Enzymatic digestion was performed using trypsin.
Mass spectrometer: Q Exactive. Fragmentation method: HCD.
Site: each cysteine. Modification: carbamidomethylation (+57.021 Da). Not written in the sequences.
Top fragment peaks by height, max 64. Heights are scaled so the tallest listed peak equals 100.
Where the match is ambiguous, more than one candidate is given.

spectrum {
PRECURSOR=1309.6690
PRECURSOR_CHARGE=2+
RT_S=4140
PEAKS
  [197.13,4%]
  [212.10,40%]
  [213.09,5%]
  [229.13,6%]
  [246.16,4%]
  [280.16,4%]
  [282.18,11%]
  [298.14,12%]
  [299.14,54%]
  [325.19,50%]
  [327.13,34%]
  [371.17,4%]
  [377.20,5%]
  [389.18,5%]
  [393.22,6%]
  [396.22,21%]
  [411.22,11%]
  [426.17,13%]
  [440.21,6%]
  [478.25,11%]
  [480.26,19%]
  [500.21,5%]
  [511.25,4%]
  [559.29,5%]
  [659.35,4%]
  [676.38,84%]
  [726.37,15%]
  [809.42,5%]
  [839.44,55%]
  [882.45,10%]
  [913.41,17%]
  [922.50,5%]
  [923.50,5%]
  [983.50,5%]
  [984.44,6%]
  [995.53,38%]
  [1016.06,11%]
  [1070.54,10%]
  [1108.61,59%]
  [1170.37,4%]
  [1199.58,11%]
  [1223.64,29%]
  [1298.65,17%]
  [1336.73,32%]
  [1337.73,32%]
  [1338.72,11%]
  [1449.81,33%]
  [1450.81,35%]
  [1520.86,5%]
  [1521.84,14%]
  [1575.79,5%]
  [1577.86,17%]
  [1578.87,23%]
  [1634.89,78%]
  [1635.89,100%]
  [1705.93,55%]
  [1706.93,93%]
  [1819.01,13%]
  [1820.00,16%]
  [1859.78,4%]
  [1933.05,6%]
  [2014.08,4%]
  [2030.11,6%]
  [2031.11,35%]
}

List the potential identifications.
YYFDPNLAGGALLDLGVYPVSFAR, probability 0.99

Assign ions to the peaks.
246.16 y_2 +AR, 393.22 y_3 +F, 480.26 y_4 +S, 676.38 y_6 +PV, 839.44 y_7 +Y, 995.53 y_9 +GV, 1108.61 y_10 +L, 1223.64 y_11 +D, 1336.73 y_12 +L, 1449.81 y_13 +L, 1520.86 y_14 +A, 1577.86 y_15 +G, 1634.89 y_16 +G, 1705.93 y_17 +A, 1819.01 y_18 +L, 1933.05 y_19 +N, 2030.11 y_20 +P, 327.13 b_2 +YY, 913.41 b_7, 984.44 b_8 +A, 229.13 y_2-NH3, 659.35 y_6-NH3, 299.14 a_2, 197.13 internal PV, 212.10 internal PN, 213.09 internal DP, 325.19 internal PNL, 396.22 internal PNLA, 426.17 internal YFD, 440.21 internal DPNL, 1337.73 y_12 13C, 1450.81 y_13 13C, 1578.87 y_15 13C, 1635.89 y_16 13C, 1706.93 y_17 13C, 1820.00 y_18 13C

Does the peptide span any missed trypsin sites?
No missed cleavages.

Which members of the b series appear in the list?
b2, b7 and b8.

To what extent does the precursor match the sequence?
The calculated m/z comes out at 1309.6681, for an error of +0.7 ppm.

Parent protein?
Oxidoreductase domain protein (Cthe_2822, A3DJ92, Acetivibrio thermocellus), residues 166 to 189.